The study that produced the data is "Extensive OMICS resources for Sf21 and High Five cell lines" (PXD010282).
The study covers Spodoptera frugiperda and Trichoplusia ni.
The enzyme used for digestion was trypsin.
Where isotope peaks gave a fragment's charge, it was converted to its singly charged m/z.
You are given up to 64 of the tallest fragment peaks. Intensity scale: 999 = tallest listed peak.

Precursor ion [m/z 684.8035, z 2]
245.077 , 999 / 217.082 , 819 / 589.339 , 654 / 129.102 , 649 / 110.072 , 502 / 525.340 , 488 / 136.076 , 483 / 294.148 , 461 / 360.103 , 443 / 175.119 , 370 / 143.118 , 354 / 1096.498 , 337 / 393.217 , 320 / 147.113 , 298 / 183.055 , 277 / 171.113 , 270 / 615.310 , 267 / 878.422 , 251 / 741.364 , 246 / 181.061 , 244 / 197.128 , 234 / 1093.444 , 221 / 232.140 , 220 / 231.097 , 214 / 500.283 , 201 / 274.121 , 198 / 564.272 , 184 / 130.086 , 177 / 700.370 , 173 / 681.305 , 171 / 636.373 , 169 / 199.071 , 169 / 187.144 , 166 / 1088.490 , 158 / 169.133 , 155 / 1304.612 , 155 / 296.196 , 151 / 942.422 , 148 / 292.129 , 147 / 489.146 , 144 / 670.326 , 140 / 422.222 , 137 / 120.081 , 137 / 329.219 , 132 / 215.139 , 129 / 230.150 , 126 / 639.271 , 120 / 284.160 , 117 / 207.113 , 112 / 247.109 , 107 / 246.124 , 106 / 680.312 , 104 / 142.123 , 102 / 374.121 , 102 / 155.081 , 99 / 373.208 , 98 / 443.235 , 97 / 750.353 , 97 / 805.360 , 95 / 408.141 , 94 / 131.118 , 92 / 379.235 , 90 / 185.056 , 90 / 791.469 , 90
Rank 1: DEDEYQPVVM[+15.9949]K
Conf.: very strong
Mods: oxidation on M10 | Molecular formula: C58H89N13O23S | Precursor mass error: +0.7 ppm | Intensity explained: 46% | Cleavages seen: 7 of 10 | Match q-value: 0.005 | Precursor neutral mass: 1367.592 Da | Order not shown by the fragments: D1-E2, Y5-Q6, P7-V8
Annotation: 129.10 (y1-H2O), 130.09 (y1-NH3), 136.08 (imm Y), 147.11 (y1), 217.08 (a2), 230.15 (y2-CH4SO), 245.08 (b2), 294.15 (y2), 296.20 (int. PVV), 329.22 (y3-CH4SO), 360.10 (b3), 374.12 (int. EDE), 393.22 (y3), 408.14 (int. DEY), 443.24 (int. PVVM[+15.9949]), 489.15 (b4), 525.34 (y5-CH4SO), 589.34 (y5), 700.37 (y6-NH3)